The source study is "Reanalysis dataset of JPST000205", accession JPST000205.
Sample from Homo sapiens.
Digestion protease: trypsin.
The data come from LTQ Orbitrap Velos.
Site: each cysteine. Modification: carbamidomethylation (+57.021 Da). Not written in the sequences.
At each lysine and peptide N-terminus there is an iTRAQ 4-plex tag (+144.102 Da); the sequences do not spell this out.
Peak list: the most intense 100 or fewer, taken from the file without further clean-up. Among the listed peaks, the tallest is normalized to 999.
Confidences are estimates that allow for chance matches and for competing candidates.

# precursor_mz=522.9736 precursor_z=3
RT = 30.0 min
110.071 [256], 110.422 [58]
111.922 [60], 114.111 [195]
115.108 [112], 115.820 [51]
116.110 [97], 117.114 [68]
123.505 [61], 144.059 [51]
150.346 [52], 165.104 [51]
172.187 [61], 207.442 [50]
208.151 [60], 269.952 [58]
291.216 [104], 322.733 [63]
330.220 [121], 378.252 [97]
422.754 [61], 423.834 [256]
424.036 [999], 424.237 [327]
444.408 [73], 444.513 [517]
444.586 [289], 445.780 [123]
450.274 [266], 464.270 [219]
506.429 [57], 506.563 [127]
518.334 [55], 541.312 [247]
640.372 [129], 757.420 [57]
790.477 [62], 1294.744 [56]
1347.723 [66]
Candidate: KLEMHVYSK (high)
Mods: only the fixed ones | Calculated mass: 1565.8965 Da | Intensity explained: 30% | Backbone bonds with an ion: 6 of 8 | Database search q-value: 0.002 | From protein: Cleavage and polyadenylation specificity factor subunit 3 (CPSF3, Q9UKF6) | Residues: 604-612 | Protein's organism: Homo sapiens
Peaks accounted for: y1 +K 291.216, y2 +S 378.252, y3 +Y 541.312, y4 +V 640.372, b3^2 +KLE 330.220, b4 +M 790.477, b5^2 +H 464.270, H immonium 110.071, reporter 114.111, reporter 115.108, reporter 116.110, reporter 117.114